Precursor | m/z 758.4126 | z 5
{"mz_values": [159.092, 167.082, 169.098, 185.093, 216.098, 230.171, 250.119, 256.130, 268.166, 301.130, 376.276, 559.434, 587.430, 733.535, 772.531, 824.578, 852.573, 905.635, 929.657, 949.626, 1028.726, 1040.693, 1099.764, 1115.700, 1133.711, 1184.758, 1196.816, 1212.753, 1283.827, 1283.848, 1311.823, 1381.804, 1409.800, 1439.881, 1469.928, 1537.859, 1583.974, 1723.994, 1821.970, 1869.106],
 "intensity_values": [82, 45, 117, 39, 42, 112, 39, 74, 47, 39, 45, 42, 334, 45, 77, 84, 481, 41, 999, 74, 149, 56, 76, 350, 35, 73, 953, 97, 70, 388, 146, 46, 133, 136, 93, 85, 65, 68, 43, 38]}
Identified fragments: 376.276 (y1 +K[TMT6plex]), 733.535 (y2 +K[TMT6plex]), 929.657 (y4 +PV), 1028.726 (y5 +V), 1099.764 (y6 +A), 1196.816 (y7 +P), 1283.848 (y8 +S), 1469.928 (y9 +W), 1583.974 (y10 +N), 1869.106 (y13 +PST), 587.430 (b1 +[TMT6plex]-K[TMT6plex]), 852.573 (b4 +PPA), 949.626 (b5 +P), 1409.800 (b9), 1537.859 (b10 +Q), 1115.700 (b7-H3PO4), 1212.753 (b8-H3PO4), 1311.823 (b9-H3PO4), 1439.881 (b10-H3PO4), 1821.970 (b13-H3PO4), 559.434 (a1), 824.578 (a4), 1381.804 (a9), 167.082 (PS-H2O internal), 169.098 (PA internal), 185.093 (PS internal), 216.098 (QS internal), 256.130 (SPA internal), 268.166 (PAV internal), 301.130 (NW internal), 159.092 (W immonium), 230.171 (whole tag)
Interpretation: [TMT6plex]-K[TMT6plex]PPAPPS[Phospho]PVQSQS[Phospho]PSTNWSPAVPVK[TMT6plex]K[TMT6plex] (confidence 0.75) or [TMT6plex]-K[TMT6plex]PPAPPS[Phospho]PVQS[Phospho]QSPSTNWSPAVPVK[TMT6plex]K[TMT6plex] (confidence 0.20)
Protein match: Serine/arginine repetitive matrix protein 1 (SRRM1, Q8IYB3); Taxon: Homo sapiens; Precursor neutral mass: 3787.027 Da

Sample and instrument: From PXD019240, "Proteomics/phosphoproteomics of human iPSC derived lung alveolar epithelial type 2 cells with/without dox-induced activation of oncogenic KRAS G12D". The biological material was derived from Homo sapiens. Sample conditions: strain: iPSC line with NKX2-1 GFP and SFTPC tdTomato reporters; material: iPSC-derived alveolar epithelial type 2 cells; genotype: doxycycline-inducible KRAS G12D in AAVS1; extract: phosphopeptide enrichment; tmt mix: doxycycline vs vehicle. Enzyme: trypsin. Instrument = Q Exactive HF-X. Peaks come from MaxQuant's processed lists, in which most multiply charged fragments are given as 1+.